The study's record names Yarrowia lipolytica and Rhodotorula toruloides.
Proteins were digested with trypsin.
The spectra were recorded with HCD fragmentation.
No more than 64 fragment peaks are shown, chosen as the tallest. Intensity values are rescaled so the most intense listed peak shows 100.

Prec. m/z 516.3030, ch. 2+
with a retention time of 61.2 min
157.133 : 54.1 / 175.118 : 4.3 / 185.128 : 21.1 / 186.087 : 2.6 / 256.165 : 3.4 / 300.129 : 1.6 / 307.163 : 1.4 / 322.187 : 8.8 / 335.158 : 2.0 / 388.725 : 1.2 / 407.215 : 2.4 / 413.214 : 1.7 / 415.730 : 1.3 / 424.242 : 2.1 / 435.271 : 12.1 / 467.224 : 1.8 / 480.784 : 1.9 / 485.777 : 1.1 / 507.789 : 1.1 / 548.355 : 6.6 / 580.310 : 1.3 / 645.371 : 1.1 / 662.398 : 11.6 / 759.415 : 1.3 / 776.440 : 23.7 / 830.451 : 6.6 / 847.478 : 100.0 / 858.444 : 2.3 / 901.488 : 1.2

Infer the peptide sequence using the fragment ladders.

The precursor ion at m/z 516.3030 carries charge 2+, so its neutral mass is 1030.591 Da.

From a start of water plus a proton (19.018), the y ions read from the C-terminal end:
y1 175.118: +156.100 = R
y2 322.187: +147.069 = F
y3 435.271: +113.084 = L/I
y4 548.355: +113.084 = L/I
y5 662.398: +114.043 = N
y6 776.440: +114.042 = N
y7 847.478: +71.038 = A
Gap between the last y ion and the whole peptide (MH+): 184.12 = possibly A + L/I (order not shown)

The b series is read from the N-terminus and starts from a proton (1.007):
b2 185.128: +184.121 = possibly A + L/I (order not shown)
b3 256.165: +71.037 = A

The steps fix [gap 184.121]ANNLLFR, where a mass stands for residues that they leave open. Each L may be isoleucine.

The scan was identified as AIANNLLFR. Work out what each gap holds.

184.121: AI, 184.121 by calculation
Its calculated mass is 1030.592 Da, and the precursor gives 1030.591.

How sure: 99%
Assignments: y7 (847.478), a2 (157.133), y6 (776.440), b2 (185.128), y3 (435.271), y5 (662.398), y2 (322.187), y7-NH3 (830.451), y4 (548.355), y1 (175.118), b3 (256.165), internal AN (186.087), y7²⁺ (424.242), y8²⁺ (480.784), b5-NH3 (467.224), internal IANN (413.214), internal ANN (300.129), b6-NH3 (580.310), y6-NH3 (759.415), y7-NH3²⁺ (415.730), y6²⁺ (388.725), precursor-NH3²⁺ (507.789), y5-NH3 (645.371)